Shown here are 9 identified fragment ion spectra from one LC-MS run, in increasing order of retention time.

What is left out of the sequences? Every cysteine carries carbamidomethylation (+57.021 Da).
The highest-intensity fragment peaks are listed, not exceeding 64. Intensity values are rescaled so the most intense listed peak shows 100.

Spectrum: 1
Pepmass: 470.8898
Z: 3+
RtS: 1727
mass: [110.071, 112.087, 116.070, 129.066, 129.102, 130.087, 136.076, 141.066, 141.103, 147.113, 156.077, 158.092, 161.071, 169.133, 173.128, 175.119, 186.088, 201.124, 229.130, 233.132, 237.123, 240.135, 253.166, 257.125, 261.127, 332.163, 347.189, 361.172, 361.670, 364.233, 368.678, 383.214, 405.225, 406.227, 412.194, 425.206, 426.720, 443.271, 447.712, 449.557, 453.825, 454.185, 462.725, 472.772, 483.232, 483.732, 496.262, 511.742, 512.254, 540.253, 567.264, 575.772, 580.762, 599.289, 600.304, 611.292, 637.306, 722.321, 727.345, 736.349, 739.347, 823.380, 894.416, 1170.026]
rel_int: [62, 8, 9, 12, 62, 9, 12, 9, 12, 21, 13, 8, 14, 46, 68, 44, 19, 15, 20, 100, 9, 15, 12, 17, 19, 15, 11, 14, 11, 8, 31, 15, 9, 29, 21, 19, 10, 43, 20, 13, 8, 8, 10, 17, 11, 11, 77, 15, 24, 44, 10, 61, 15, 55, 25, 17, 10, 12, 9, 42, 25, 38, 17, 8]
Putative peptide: M[Oxidation]IAGGAASHSEHAR (0.99)
Assigned peaks:
110.07 → imm H
112.09 → imm R-NH3
129.07 → int AG
158.09 → y1-NH3
175.12 → y1
186.09 → int AGG
229.13 → y2-NH3
233.13 → a2
257.13 → int AGGA
261.13 → b2
332.16 → b3
368.68 → y6^2
383.21 → y3
412.19 → y7^2
447.71 → y8^2
449.56 → parent-CH4SO^3
483.23 → y9^2
483.73 → y9^2 13C
511.74 → y10^2
512.25 → y4
540.25 → y11^2
567.26 → y12-NH3^2
575.77 → y12^2
599.29 → y5
736.35 → y6
823.38 → y7
894.42 → y8

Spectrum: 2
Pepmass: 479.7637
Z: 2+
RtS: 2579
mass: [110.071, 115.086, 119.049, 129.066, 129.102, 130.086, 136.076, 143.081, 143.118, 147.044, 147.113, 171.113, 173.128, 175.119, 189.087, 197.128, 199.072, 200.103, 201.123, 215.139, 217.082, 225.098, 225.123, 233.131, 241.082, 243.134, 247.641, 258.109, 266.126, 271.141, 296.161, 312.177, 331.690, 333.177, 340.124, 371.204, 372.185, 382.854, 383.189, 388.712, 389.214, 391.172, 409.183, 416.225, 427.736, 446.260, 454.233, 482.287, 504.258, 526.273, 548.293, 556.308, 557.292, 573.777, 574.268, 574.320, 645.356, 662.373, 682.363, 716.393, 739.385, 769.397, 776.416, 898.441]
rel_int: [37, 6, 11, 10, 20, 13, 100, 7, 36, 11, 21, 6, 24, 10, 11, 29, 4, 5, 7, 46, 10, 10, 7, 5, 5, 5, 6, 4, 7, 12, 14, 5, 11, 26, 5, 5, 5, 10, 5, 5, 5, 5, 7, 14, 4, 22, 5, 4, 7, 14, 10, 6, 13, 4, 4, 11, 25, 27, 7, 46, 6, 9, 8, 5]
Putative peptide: EIAAQIGEK (0.99)
Assigned peaks:
129.10 → y1-H2O
130.09 → y1-NH3
147.11 → y1
215.14 → a2
225.12 → b2-H2O
243.13 → b2
271.14 → int AAQ
296.16 → b3-H2O
333.18 → y3
446.26 → y4
556.31 → y5-H2O
557.29 → y5-NH3
574.32 → y5
645.36 → y6
716.39 → y7
Probable second peptide in the scan: YPSHSILSEESGVHQNK (4+, m/z 478.74): y3 389.21, y4 526.27, y6 682.36, y7 769.40, y8 898.44

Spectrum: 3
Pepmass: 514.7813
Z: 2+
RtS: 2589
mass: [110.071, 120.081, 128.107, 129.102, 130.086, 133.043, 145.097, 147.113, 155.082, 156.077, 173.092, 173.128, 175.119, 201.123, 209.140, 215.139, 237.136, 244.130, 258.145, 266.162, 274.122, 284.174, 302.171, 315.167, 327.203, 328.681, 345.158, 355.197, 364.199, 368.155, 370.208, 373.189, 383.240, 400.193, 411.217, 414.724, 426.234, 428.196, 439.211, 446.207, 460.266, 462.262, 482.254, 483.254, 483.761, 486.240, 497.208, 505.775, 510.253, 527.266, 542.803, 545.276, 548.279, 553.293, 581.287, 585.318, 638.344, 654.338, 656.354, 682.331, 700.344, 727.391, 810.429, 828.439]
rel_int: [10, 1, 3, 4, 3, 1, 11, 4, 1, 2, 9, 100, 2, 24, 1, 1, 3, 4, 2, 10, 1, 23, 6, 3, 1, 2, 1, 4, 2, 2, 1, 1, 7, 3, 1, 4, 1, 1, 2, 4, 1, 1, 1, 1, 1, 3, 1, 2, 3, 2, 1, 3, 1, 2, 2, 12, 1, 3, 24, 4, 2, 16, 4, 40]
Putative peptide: SITAAAMVHK (0.99)
Assigned peaks:
110.07 → imm H
129.10 → y1-H2O
130.09 → y1-NH3
145.10 → int TA-CO
147.11 → y1
155.08 → int TA-H2O
173.09 → int TA
173.13 → a2
201.12 → b2
209.14 → int VH-CO
215.14 → int IT
237.14 → int VH
244.13 → int TAA
266.16 → y2-H2O
274.12 → int AAM
284.17 → y2
302.17 → b3
315.17 → int TAAA
328.68 → y6^2
345.16 → int AAAM
355.20 → b4-H2O
364.20 → y7^2
373.19 → int AAMV
383.24 → y3
414.72 → y8^2
426.23 → b5-H2O
439.21 → int AMVH
462.26 → y9-H2O^2
505.78 → parent-H2O^2
585.32 → y5
656.35 → y6
727.39 → y7
810.43 → y8-H2O
828.44 → y8

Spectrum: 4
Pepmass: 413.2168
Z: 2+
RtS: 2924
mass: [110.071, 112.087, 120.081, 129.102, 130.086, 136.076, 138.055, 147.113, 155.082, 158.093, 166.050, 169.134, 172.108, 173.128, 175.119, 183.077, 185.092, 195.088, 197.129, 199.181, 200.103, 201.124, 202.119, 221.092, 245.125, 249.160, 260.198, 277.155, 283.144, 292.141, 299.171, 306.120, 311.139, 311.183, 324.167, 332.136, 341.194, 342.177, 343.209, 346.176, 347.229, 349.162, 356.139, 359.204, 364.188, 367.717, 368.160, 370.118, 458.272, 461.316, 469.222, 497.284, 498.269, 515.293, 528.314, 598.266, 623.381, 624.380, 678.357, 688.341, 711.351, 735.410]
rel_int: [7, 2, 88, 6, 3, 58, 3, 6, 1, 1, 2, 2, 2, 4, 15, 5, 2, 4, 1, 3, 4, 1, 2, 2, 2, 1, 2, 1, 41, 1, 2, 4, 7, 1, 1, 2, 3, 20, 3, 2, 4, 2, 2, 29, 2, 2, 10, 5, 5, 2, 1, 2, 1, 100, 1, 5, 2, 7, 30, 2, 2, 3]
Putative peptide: FYGVPSR (0.99)
Assigned peaks:
112.09 → imm R-NH3
120.08 → imm F
136.08 → imm Y
158.09 → y1-NH3
169.13 → int VP-CO
175.12 → y1
185.09 → int PS
197.13 → int VP
221.09 → int YG
245.13 → y2-NH3
283.14 → a2
311.14 → b2
341.19 → y3-H2O
342.18 → y3-NH3
359.20 → y3
368.16 → b3
458.27 → y4
497.28 → y5-H2O
498.27 → y5-NH3
515.29 → y5
678.36 → y6

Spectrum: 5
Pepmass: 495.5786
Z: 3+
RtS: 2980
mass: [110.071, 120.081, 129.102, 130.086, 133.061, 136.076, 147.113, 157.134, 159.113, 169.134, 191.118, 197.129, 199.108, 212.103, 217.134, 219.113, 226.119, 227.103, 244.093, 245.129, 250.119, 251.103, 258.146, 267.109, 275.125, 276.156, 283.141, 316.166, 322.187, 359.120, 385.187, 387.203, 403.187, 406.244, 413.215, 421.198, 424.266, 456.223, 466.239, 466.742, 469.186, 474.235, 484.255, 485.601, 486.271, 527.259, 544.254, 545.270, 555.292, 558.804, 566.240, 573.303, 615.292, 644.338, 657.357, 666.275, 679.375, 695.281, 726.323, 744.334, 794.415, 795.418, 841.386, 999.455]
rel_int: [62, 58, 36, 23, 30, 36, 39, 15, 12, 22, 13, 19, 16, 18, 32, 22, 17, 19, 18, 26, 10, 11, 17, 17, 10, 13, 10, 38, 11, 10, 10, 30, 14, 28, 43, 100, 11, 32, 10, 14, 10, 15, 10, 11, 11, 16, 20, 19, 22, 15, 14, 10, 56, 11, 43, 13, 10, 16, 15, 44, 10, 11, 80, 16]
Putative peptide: VPFAASAPEAMHEK (0.99)
Assigned peaks:
110.07 → imm H
120.08 → imm F
129.10 → y1-H2O
130.09 → y1-NH3
147.11 → y1
169.13 → a2
191.12 → int FA-CO
197.13 → b2
199.11 → int PE-CO
217.13 → int PF-CO
219.11 → int FA
227.10 → int PE
245.13 → int PF
258.15 → y2-H2O
267.11 → int HE
276.16 → y2
316.17 → int PFA
387.20 → int PFAA
413.22 → y3
421.20 → y7^2
469.19 → int EAMH
474.24 → int PFAAS
486.27 → b5
544.25 → y4
545.27 → int PFAASA
555.29 → b6-H2O
566.24 → int PEAMH
573.30 → b6
615.29 → y5
644.34 → b7
695.28 → int PEAMHE
726.32 → y6-H2O
744.33 → y6
841.39 → y7
999.46 → y9

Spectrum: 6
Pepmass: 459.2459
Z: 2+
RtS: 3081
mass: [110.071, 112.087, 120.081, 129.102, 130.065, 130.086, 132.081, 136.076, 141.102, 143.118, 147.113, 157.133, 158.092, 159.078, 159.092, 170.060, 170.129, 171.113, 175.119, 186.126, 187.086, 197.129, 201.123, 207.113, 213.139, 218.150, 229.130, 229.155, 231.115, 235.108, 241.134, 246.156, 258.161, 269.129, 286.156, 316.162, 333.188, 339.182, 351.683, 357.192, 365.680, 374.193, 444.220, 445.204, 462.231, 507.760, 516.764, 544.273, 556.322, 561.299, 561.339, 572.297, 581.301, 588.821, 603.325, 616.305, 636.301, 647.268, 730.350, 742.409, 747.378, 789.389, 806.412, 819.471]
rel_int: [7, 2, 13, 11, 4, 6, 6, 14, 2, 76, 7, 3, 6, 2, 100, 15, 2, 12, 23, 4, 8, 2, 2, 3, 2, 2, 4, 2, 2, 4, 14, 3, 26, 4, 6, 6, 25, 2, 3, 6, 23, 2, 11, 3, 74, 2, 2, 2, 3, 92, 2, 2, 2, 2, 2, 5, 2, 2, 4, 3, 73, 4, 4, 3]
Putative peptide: GIWVESAR (0.99)
Assigned peaks:
112.09 → imm R-NH3
143.12 → a2
158.09 → y1-NH3
159.08 → int SA
159.09 → imm W
171.11 → b2
175.12 → y1
229.13 → y2-NH3
246.16 → y2
258.16 → int WV-CO
286.16 → int WV
316.16 → y3-NH3
333.19 → y3
339.18 → b3-H2O
357.19 → b3
365.68 → y6-NH3^2
374.19 → y6^2
444.22 → y4-H2O
445.20 → y4-NH3
462.23 → y4
544.27 → y5-NH3
561.30 → y5
730.35 → y6-NH3
747.38 → y6

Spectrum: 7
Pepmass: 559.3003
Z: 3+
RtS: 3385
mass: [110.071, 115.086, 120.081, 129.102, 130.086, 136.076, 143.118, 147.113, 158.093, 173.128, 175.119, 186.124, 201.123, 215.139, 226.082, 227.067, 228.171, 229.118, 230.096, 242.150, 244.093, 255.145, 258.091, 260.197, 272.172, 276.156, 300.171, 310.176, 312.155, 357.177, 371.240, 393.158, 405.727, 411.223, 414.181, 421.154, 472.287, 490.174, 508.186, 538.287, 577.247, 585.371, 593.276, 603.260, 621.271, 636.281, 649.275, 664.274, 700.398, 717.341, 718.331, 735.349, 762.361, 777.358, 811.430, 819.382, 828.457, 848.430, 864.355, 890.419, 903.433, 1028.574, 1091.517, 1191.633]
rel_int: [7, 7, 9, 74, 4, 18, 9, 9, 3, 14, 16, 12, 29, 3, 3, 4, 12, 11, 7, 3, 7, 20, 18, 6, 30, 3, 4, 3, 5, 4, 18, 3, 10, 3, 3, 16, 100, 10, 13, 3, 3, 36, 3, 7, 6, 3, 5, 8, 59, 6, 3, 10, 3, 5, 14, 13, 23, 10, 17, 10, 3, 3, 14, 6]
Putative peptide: VKPCYSIQDITVPR (0.98)
Assigned peaks:
136.08 → imm Y
158.09 → y1-NH3
173.13 → int SI-CO
175.12 → y1
186.12 → y3^2
201.12 → int SI
215.14 → int IT
228.17 → b2
229.12 → int DI
230.10 → int PC-CO
242.15 → int IQ
244.09 → int QD
255.15 → y2-NH3
258.09 → int PC
272.17 → y2
357.18 → int IQD
371.24 → y3
405.73 → y7-H2O^2
421.15 → int PCY
472.29 → y4
508.19 → int PCYS
585.37 → y5
621.27 → int PCYSI
700.40 → y6
717.34 → b6-H2O
735.35 → b6
811.43 → y7-NH3
828.46 → y7
848.43 → b7
1028.57 → y9
1091.52 → b9
1191.63 → y10

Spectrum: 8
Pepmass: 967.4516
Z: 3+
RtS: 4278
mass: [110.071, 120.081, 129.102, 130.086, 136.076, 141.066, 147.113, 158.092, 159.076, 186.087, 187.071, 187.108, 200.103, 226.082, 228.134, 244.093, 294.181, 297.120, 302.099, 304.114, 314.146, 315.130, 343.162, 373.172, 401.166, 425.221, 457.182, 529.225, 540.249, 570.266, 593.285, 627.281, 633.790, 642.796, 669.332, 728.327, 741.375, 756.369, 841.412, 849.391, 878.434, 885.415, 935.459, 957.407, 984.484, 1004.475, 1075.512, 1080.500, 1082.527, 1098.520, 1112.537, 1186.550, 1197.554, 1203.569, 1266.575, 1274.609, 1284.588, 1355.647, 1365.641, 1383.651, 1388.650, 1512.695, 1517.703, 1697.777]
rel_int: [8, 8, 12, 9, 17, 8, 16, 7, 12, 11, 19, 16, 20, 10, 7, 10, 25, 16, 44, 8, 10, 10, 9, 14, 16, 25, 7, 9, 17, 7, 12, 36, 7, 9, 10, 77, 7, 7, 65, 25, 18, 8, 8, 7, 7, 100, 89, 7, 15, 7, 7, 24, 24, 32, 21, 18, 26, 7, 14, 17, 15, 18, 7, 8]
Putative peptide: GEDVQVLHGFDSVENAQAYLTSDMFK (0.99)
Assigned peaks:
110.07 → imm H
120.08 → imm F
129.10 → y1-H2O
130.09 → y1-NH3
136.08 → imm Y
147.11 → y1
158.09 → int NA-CO
159.08 → a2
186.09 → int NA
187.07 → b2
187.11 → int SV
200.10 → int AQ
226.08 → int EN-H2O
228.13 → int VQ
244.09 → int EN
294.18 → y2
297.12 → int ENA-H2O
302.10 → b3
304.11 → int TSD
314.15 → y5^2
315.13 → int ENA
343.16 → int DVQ
373.17 → a4
401.17 → b4
425.22 → y3
457.18 → int HGFD
529.23 → b5
540.25 → y4
593.29 → y10-H2O^2
627.28 → y5
633.79 → b12-H2O^2
642.80 → b12^2
728.33 → y6
741.38 → b7
841.41 → y7
849.39 → b16^2
878.43 → b8
935.46 → b9
1004.48 → y8
1075.51 → y9
1082.53 → b10
1197.55 → b11
1203.57 → y10
1266.58 → b12-H2O
1274.61 → y11
1284.59 → b12
1365.64 → b13-H2O
1383.65 → b13
1388.65 → y12
1512.70 → b14
1517.70 → y13
1697.78 → b16

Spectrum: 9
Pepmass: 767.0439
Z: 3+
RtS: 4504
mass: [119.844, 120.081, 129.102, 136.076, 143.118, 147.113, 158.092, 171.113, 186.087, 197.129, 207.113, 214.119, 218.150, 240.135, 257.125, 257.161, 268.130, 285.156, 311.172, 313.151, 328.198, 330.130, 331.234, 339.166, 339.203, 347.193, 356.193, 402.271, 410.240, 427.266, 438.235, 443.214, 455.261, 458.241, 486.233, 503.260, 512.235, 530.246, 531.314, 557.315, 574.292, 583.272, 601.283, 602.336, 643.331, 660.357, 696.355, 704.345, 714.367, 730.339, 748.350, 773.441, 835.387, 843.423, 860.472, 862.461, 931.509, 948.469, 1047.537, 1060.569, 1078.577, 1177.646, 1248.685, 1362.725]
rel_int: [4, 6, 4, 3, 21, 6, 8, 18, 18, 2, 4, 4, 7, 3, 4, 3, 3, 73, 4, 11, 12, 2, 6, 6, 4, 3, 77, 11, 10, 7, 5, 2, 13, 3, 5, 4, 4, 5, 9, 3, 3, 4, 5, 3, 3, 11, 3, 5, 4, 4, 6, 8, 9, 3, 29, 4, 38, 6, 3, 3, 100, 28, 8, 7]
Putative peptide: AYGSPQSLFATEVLMDELAEK (0.90)
Assigned peaks:
120.08 → imm F
129.10 → y1-H2O
136.08 → imm Y
147.11 → y1
207.11 → a2
347.19 → y3
704.35 → y6
835.39 → y7
948.47 → y8
1047.54 → y9
Probable second peptide in the scan: AVNAVFASIEEALAK (2+, m/z 766.92): b2 171.11, y2 218.15, b3 285.16, y3 331.23, b4 356.19, y4 402.27, b5 455.26, y5 531.31, y6 660.36, y7 773.44, y8 860.47, y9 931.51, y10 1078.58, y11 1177.65, y12 1248.69, y13 1362.73

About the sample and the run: Protein cleavage by trypsin. Fragmentation was carried out by HCD, with Orbitrap Exploris 480 as the instrument.